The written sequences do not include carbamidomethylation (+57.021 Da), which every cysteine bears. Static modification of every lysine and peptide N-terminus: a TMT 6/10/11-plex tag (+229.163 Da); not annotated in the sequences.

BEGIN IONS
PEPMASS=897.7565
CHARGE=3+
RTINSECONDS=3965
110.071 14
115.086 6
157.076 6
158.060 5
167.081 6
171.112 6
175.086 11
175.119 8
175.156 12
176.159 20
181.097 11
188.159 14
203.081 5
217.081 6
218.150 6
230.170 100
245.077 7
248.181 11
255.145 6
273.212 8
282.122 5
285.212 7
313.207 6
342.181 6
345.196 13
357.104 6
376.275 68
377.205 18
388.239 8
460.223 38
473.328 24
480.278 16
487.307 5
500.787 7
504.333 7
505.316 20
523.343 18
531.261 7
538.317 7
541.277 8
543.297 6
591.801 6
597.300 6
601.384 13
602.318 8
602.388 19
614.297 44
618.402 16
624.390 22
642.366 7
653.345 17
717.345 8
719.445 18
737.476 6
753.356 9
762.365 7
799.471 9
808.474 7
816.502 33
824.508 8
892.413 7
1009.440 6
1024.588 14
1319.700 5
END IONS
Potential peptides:
1. DDAT[+79.9663]PVRDEPM[+15.9949]DAESITFK	high
Mods: phosphorylation on T4 and oxidation on M11; Calculated monoisotopic mass: 2690.2552 Da; Mass error: -2.8 ppm; Bond coverage: 9 of 18; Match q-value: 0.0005; Protein match: E3 ubiquitin-protein ligase RBBP6 (RBBP6, Q7Z6E9); Location: 981-999; Stretches of unproven order: T4-D12, A13-E14
Fragment ions:
376.28 → y1
523.34 → y2
624.39 → y3
737.48 → y4
824.51 → y5
1024.59 → y7
345.20 → b1
460.22 → b2
531.26 → b3
1319.70 → y10-CH4SO
614.30 → b4-H3PO4
541.28 → b8-H3PO4²⁺
597.30 → internal-PVRDE
230.17 → intact tag

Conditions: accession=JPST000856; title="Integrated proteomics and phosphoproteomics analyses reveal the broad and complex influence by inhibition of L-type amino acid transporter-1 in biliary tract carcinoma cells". The sample was sourced from Homo sapiens. Digestion enzyme: trypsin. Run on Q Exactive.